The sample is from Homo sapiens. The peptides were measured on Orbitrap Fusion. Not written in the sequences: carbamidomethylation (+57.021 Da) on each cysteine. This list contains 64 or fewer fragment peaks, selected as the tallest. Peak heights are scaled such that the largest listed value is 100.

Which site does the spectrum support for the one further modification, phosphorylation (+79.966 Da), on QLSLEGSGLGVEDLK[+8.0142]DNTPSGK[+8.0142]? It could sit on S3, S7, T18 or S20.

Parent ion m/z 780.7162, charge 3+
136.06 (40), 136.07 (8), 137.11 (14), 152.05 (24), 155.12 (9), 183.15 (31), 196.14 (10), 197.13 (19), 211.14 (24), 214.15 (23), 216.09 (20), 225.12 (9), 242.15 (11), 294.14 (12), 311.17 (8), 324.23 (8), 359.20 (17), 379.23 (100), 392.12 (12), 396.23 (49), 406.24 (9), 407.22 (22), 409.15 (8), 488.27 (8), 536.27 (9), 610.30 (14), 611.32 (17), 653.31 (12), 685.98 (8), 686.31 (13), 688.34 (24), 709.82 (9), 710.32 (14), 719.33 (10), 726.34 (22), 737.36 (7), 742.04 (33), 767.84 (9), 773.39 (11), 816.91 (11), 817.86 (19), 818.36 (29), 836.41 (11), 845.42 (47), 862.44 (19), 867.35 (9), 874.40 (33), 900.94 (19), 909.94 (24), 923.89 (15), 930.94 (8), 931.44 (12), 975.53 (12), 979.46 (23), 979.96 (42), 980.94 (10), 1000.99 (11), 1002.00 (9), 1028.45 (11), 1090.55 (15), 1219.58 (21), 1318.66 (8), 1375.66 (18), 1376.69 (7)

Ion evidence (b3 at 409.15, y16++ at 816.91 and y18++ at 909.94) fits S3, not S7. The observation of y13++ at 688.34, y17++ at 845.42 and y18++ at 909.94 is consistent with S3 and inconsistent with T18. The ions y4 at 396.23, y17++ at 845.42 and y18++ at 909.94 fit S3 and not S20. The site is S3, and the peptide is written QLS[+79.9663]LEGSGLGVEDLK[+8.0142]DNTPSGK[+8.0142].

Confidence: 0.99
Marked peaks:
y4	396.23
y17++	845.42
y18++	909.94
y13++	688.34
a2	214.15
y7	726.34
y11	1219.58
y18-H2O++	900.94
y8	862.44
y13	1375.66
y6	611.32
y10	1090.55
y11++	610.30
y1-H2O	137.11
y9	975.53
b3-NH3	392.12
y20-H3PO4++	1000.99
y15++	773.39
y17-H2O++	836.41
y16++	816.91
b2	242.15
b2-NH3	225.12
y12	1318.66
b3	409.15
y9++	488.27
b3-H3PO4	311.17